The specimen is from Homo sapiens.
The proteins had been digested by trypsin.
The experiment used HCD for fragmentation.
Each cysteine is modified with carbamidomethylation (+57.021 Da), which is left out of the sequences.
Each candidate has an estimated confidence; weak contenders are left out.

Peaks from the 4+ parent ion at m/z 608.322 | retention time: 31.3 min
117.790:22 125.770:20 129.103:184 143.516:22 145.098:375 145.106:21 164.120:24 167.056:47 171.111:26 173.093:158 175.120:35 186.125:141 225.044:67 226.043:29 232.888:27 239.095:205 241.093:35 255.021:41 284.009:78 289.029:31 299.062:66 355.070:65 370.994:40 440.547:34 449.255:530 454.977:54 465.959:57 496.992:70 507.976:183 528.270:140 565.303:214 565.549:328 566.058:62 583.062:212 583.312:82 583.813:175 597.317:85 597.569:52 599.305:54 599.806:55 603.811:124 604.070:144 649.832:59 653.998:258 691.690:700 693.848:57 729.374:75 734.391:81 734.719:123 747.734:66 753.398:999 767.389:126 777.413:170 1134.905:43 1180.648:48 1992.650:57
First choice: TAGKIFRAEASTGQDAPRQAQAR (prob. 90%)
Modifications: none
Chemical formula: C101H168N36O34
Calculated mass: 2429.2524 Da
Intensity explained: 64%
Species: Homo sapiens
Assigned peaks: 145.10 is a(2); 173.09 is b(2); 175.12 is y(1); 186.13 is internal-GK; 449.26 is y(8)++; 565.30 is y(21)++++; 565.55 is y(21)++++ 13C; 583.06 is y(22)++++; 583.31 is y(22)++++ 13C; 599.31 is y(11)++; 599.81 is y(11)++ 13C; 604.07 is prec-NH3++++; 649.83 is y(12)++; 654.00 is y(18)+++; 691.69 is y(19)+++; 734.39 is y(20)+++; 734.72 is y(20)+++ 13C; 753.40 is y(21)+++; 767.39 is b(15)++